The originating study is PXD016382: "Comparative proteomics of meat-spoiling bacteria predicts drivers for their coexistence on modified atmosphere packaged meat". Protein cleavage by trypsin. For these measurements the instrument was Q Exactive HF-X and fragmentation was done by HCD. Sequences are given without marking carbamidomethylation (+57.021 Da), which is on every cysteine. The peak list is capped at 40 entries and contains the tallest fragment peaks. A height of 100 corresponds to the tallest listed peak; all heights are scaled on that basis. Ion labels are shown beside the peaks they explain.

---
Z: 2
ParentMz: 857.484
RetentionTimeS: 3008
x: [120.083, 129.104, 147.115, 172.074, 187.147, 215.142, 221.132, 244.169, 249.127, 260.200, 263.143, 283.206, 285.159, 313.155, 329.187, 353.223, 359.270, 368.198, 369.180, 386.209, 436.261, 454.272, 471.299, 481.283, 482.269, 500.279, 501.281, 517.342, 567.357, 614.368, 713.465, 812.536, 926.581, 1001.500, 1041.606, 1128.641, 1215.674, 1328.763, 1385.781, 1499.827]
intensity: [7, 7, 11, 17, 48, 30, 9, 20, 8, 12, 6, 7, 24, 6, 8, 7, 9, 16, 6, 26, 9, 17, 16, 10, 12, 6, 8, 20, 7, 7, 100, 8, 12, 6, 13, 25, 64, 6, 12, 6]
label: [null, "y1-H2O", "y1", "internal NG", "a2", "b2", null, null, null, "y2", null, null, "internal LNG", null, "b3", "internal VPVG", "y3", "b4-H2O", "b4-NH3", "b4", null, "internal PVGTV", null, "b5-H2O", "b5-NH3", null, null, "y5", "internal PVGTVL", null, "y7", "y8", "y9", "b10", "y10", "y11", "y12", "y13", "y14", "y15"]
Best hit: TLNGLSSDNVPVGTVLK
Estimated confidence: confident
Modifications: none | Chemical formula: C74H128N20O26 | Monoisotopic mass: 1712.9309 Da | Intensity explained: 83% | Precursor neutral mass: 1712.953 Da | Residues the ladder does not order: T1-L2, P11-V12, G13-T14